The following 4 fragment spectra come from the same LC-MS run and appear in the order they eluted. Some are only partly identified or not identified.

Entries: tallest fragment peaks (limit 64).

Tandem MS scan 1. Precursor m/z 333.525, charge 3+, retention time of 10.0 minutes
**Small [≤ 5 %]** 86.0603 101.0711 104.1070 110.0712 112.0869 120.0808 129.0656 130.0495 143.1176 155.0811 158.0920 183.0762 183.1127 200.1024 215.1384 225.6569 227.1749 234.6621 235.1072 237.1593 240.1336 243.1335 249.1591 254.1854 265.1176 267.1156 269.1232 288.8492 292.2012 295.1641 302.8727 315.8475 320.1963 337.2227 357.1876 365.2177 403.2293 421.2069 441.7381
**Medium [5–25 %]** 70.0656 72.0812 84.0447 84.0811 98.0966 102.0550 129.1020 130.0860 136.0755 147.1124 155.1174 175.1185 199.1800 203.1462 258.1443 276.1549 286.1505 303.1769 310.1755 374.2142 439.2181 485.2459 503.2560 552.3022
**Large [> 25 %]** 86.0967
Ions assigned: y1+ 175.1185, y2+ 303.1769, y3+ 374.2142, y4+ 503.2560, b2+ 254.1854, y1-NH3+ 158.0920, y2-NH3+ 286.1505, y3-NH3+ 357.1876, y4-H2O+ 485.2459, b2-NH3+ 237.1593, a1+ 98.0966, internal AQ 200.1024, internal LE-CO 215.1384, internal LE 243.1335, immonium V 72.0812, immonium E-H2O 84.0447, immonium K-NH3 84.0811, immonium L/I 86.0967, immonium Q 101.0711, immonium E 102.0550, immonium R-NH3 112.0869
Peptide: [+26.0157]-VKLEEAQR
Assignment confidence: 0.85
Other candidates: something else (0.15)

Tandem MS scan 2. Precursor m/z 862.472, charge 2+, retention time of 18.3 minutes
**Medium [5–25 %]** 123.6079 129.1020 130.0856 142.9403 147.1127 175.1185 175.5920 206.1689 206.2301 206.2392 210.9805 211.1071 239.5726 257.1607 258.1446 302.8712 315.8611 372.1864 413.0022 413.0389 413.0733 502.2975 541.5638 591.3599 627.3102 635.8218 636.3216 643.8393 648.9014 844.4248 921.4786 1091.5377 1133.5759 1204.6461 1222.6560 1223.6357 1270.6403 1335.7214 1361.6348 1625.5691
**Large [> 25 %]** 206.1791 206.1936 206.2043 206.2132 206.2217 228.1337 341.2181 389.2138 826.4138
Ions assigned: y1+ 147.1127, y3+ 389.2138, y4+ 502.2975, y10+ 1133.5759, y11+ 1270.6403, y11++ 635.8218, b2+ 228.1337, b3+ 341.2181, b5+ 591.3599, b8+ 921.4786, b12+ 1335.7214, y1-H2O+ 129.1020, y1-NH3+ 130.0856, y2-H2O+ 257.1607, y2-NH3+ 258.1446, y3-NH3+ 372.1864, y11-NH3++ 627.3102, b2-NH3+ 211.1071, b10-H2O+ 1091.5377, y11++ M+1 636.3216
Peptide: VQLLHSQN[+0.9840]TSLINQK
Assignment confidence: 0.60
Other candidates: VQLLHSQ[+0.9840]NTSLINQK (0.40)
The site of the modification is ambiguous.

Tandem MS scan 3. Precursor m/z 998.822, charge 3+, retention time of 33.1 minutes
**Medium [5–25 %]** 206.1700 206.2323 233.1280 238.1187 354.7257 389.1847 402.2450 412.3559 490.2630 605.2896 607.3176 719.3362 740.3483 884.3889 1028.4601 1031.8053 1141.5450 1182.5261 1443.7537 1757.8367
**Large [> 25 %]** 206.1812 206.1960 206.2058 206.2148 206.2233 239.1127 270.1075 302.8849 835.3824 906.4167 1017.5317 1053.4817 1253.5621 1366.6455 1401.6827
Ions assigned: y4+ 490.2630, y5+ 605.2896, y7+ 835.3824, y8+ 906.4167, y9+ 1053.4817, y10+ 1182.5261, y11+ 1253.5621, y12+ 1366.6455, b9+ 1028.4601, b10+ 1141.5450
Peptide: AQTALHM[+15.9949]C[+57.0215]VLGNTTILAEFATEDEVSR as its M+1 isotope
Assignment confidence: 0.85
Other candidates: something else (0.15)

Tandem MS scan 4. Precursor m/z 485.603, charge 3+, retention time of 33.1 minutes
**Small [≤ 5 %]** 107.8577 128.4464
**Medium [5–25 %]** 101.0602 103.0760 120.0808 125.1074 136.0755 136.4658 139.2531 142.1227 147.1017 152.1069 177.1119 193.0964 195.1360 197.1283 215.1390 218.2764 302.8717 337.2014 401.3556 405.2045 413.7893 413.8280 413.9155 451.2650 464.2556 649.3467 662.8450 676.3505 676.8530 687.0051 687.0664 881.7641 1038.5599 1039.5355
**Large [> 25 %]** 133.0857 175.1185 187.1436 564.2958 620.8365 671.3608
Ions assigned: y1+ 175.1185, y3+ 451.2650, y9++ 564.2958, y10++ 620.8365, y11++ 671.3608, b2+ 215.1390, y11-NH3++ 662.8450, b2-H2O+ 197.1283, a2+ 187.1436, immonium Y 136.0755
Peptide: LTLAELNQVLYR and a sodium ion in place of a proton (+21.982 Da), position not fixed by the fragments
Assignment confidence: 0.40
Other candidates: something else (0.60)

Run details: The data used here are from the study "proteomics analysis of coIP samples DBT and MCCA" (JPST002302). The biological source of the sample is Mus musculus. Conditions of this sample: treatment: IgG control pull-down. The peptides result from digestion with trypsin. Instrument: Q Exactive (fragmentation by HCD).